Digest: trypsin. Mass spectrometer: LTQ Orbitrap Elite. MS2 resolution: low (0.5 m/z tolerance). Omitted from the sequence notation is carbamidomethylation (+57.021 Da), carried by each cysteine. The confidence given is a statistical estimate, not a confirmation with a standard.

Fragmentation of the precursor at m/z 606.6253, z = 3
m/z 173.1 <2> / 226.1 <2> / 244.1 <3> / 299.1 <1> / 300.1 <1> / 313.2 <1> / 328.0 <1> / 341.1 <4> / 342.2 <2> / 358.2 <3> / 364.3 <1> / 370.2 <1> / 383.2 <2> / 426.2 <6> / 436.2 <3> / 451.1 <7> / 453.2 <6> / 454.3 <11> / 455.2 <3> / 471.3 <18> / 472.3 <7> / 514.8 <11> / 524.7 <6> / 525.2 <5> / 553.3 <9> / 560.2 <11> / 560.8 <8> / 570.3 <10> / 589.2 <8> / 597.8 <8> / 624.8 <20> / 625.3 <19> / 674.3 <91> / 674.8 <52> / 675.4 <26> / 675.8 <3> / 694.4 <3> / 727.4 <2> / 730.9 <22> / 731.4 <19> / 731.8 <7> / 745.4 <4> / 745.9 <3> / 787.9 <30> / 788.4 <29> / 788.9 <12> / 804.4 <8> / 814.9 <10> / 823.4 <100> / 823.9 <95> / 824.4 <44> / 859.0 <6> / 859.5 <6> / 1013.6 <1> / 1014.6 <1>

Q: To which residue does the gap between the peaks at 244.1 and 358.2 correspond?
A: The gap amounts to 114.1; the matching residue is asparagine (N) at residue mass 114.0.

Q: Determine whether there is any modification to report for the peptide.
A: No, there is none to report.

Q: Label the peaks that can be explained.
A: 451.1 -> y8^2+; 524.7 -> y9^2+ +F; 624.8 -> y11^2+ +EA; 674.3 -> y12^2+ +V; 730.9 -> y13^2+ +L; 787.9 -> y14^2+ +N; 823.4 -> y15^2+ +A; 859.0 -> y16^2+ +A; 173.1 -> b2 +TA; 244.1 -> b3 +A; 358.2 -> b4 +N; 471.3 -> b5 +L; 570.3 -> b6 +V; 341.1 -> b4-NH3; 453.2 -> b5-H2O; 454.3 -> b5-NH3; 553.3 -> b6-NH3; 560.2 -> y10^2+ or y5-H2O; 455.2 -> b5-NH3 13C; 472.3 -> b5 13C

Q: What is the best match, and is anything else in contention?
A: TAANLVEAFHGESMANR, 0.99

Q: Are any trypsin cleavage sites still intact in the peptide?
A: No.